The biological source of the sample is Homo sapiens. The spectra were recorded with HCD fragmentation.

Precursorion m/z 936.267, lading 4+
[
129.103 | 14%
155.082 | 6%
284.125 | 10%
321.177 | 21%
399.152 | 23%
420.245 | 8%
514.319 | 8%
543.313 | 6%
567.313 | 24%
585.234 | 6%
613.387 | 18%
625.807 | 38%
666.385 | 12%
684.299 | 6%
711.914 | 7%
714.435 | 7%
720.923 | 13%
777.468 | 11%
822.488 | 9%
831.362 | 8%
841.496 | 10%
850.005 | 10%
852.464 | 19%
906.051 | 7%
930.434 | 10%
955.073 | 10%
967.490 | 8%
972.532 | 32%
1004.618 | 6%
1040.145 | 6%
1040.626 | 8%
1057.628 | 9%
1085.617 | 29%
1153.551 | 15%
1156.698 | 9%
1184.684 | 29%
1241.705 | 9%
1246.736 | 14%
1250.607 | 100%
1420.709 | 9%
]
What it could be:
#1 MRILVTGGSGLVGKAIQKVVADGAGLPGEDWVFVSSK (0.99)
PTMs: none | Bonds covered: 21 of 36 | Protein match: GDP-L-fucose synthase (GFUS, Q13630) | Organism: Homo sapiens | Measured neutral mass: 3741.039 Da | Stretches of unproven order: M1-L4, G7-G10, K14-A15, K18-V19, A21-A24, G25-L26, G28-E29, S35-K37
Ion assignments: y3 321.177, y4 420.245, y5 567.313, y6 666.385, y7 852.464, y8 967.490, y10 1153.551, y11 1250.607, y11^2+ 625.807, y13 1420.709, b4 514.319, b5 613.387, b6 714.435, b10 972.532, b11 1085.617, b11^2+ 543.313, b12 1184.684, b13 1241.705, b15^2+ 720.923, b16^2+ 777.468, b17^2+ 841.496, b19^2+ 955.073, b20^2+ 1004.618, b26^2+ 1246.736, y1-H2O 129.103, b15-H2O^2+ 711.914, a11 1057.628, a12 1156.698, internal PG 155.082, internal PGE 284.125, internal PGED 399.152, internal PGEDW 585.234, internal PGEDWV 684.299